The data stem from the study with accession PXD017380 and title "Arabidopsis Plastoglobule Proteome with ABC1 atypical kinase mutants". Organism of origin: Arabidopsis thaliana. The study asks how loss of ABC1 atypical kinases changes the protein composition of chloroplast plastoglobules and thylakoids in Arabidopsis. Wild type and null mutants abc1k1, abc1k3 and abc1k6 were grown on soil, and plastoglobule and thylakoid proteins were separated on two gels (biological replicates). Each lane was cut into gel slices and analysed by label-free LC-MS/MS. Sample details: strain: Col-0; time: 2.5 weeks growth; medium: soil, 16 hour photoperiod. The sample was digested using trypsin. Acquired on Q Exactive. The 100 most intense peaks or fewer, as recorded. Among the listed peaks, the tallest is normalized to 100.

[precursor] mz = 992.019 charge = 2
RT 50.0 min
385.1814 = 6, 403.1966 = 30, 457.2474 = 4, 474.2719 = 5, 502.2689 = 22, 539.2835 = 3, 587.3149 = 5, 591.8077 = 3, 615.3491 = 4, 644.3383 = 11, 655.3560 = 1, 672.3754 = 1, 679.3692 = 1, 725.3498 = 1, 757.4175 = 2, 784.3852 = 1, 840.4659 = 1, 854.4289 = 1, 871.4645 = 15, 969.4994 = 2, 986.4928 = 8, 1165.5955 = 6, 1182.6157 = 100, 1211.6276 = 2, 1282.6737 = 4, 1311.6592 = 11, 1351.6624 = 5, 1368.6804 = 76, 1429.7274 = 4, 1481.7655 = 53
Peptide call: (+27.99)-IFNVLGEPVDNLGPVDTR (medium, 80%)
Precursor neutral mass: 1982.023 Da
Peak assignments: 1182.6157 = y11, 1368.6804 = y13, 1481.7655 = y14, 403.1966 = b3, 502.2689 = b4, 871.4645 = y8, 644.3383 = y6, 1311.6592 = y12, 986.4928 = y9, 1165.5955 = y11-NH3, 1351.6624 = y13-NH3, 474.2719 = a4, 587.3149 = y5, 615.3491 = b5, 539.2835 = internal-PVDNL, 591.8077 = y11^2, 757.4175 = y7, 672.3754 = b6, 655.3560 = b6-NH3, 854.4289 = y8-NH3, 784.3852 = b7-NH3